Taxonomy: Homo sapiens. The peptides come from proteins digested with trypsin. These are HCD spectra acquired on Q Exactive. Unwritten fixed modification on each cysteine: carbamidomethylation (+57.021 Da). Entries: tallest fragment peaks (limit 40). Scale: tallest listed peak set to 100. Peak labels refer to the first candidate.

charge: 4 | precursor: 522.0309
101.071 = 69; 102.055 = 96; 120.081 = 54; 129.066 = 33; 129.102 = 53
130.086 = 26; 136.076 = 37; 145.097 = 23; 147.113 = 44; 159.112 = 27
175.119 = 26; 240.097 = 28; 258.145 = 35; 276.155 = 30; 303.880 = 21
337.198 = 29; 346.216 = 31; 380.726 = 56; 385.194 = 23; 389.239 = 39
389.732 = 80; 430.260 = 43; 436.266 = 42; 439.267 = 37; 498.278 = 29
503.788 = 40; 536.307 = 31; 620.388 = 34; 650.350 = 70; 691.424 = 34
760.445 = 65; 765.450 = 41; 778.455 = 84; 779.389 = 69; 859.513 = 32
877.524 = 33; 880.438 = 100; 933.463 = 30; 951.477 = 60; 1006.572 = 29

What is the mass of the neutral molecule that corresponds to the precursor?
That works out to 2084.094 Da: (m/z − 1.00728) × 4.

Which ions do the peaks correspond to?
147.113 y1+, 276.155 y2+, 389.239 y3+, 536.307 y4+, 650.350 y5+, 779.389 y6+, 880.438 y7+, 951.477 y8+, 337.198 b3+, 436.266 b4+, 620.388 b6+, 691.424 b7+, 346.216 b7++, 778.455 b8+, 389.732 b8++, 877.524 b9+, 439.267 b9++, 1006.572 b10+, 503.788 b10++, 129.102 y1-H2O+, 130.086 y1-NH3+, 258.145 y2-H2O+, 933.463 y8-H2O+, 760.445 b8-H2O+, 380.726 b8-H2O++, 859.513 b9-H2O+, 430.260 b9-H2O++, 101.071 Imm-Q, 102.055 Imm-E, 120.081 Imm-F

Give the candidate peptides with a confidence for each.
KAHVLAASVEQATENFLEK - 99%